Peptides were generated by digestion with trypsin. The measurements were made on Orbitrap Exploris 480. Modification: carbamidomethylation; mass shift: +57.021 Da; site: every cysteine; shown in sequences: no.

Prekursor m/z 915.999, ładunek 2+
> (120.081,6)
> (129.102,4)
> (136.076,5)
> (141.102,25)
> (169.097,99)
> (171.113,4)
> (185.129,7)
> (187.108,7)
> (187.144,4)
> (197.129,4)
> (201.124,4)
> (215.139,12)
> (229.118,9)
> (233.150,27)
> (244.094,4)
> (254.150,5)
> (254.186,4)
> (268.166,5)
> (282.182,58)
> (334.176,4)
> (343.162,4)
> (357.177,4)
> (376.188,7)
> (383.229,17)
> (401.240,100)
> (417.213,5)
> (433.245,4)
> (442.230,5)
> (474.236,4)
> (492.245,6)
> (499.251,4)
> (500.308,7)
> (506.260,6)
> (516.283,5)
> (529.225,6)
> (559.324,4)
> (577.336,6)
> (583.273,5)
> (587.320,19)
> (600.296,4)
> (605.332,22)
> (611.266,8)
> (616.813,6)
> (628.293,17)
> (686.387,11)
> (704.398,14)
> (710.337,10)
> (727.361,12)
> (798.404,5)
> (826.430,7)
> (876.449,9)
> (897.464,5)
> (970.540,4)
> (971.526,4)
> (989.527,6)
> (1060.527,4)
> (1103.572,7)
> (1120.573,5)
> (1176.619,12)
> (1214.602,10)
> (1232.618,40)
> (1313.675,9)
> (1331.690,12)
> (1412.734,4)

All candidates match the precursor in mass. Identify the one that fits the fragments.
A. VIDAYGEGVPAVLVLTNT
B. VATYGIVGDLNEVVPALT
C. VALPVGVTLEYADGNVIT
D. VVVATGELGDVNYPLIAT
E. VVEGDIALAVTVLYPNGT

Candidate B: VATYGIVGDLNEVVPALT. Matching b and y ions: 0 for A, 12 for B, 2 for C, 0 for D and 0 for E.

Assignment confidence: high, 99%
Ions assigned: 136.076 immonium Y; 141.102 internal-PA-CO; 169.097 internal-PA; 171.113 b2; 185.129 internal-AL; 197.129 internal-VP; 201.124 internal-DL-CO; 215.139 y2-H2O; 229.118 internal-DL; 233.150 y2; 244.094 internal-NE; 254.150 b3-H2O; 268.166 internal-VPA; 282.182 internal-PAL; 334.176 internal-YGI; 343.162 internal-DLN; 357.177 internal-LNE; 383.229 y4-H2O; 401.240 y4; 417.213 b4-H2O; 433.245 internal-YGIV; 442.230 internal-NEVV; 474.236 b5-H2O; 492.245 b5; 500.308 y5; 577.336 a6; 587.320 b6-H2O; 605.332 b6; 686.387 b7-H2O; 704.398 b7; 876.449 b9; 971.526 b10-H2O; 989.527 b10; 1103.572 b11; 1214.602 b12-H2O; 1232.618 b12; 1313.675 b13-H2O; 1331.690 b13; 1412.734 b14-H2O